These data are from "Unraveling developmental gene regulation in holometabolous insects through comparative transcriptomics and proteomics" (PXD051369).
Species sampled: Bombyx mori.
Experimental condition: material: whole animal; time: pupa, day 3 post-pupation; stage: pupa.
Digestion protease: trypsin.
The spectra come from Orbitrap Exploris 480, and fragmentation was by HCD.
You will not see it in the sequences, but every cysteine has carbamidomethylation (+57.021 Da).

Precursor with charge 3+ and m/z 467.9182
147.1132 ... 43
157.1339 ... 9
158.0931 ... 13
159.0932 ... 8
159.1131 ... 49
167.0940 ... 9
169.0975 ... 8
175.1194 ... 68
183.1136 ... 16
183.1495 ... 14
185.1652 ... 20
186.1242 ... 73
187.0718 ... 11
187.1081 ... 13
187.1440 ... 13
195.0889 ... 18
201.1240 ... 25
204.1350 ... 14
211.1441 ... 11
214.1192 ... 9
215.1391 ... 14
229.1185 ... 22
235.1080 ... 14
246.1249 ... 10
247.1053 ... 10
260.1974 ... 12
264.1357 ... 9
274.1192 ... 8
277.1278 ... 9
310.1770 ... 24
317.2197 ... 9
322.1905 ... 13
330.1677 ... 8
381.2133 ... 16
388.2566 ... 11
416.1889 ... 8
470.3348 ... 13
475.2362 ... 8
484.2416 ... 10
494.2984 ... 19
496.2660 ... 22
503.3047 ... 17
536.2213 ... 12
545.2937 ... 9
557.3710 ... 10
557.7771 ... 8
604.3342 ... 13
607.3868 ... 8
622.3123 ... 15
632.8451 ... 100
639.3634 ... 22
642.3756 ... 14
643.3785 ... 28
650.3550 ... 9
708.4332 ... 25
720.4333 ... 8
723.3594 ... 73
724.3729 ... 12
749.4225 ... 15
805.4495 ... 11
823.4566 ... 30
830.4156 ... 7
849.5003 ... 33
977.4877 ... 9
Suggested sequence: HGSDRPLGFFIR 0.99
Modifications: none | Theoretical neutral mass: 1400.7313 Da | Bonds covered: 8 of 11 | Residues whose order the peaks leave open: S3-D4, P6-L7, G8-F9
Identified fragments: y1-NH3 at 158.09; a2 at 167.09; y1 at 175.12; b2 at 195.09; b5^2 at 277.13; internal GSDR at 416.19; b9-H2O^2 at 475.24; b9^2 at 484.24; y8^2 at 503.30; b5-NH3 at 536.22; b10^2 at 557.78; y10^2 at 604.33; y11^2 at 632.85; y5 at 639.36; y7 at 849.50
Probable co-eluting peptide: LDTLLAYK, 2+, precursor 468.77. Ions: y1 at 147.11; b2 at 229.12; y2 at 310.18; b3 at 330.17; y3 at 381.21; y4 at 494.30; y5 at 607.39; y6 at 708.43; y7 at 823.46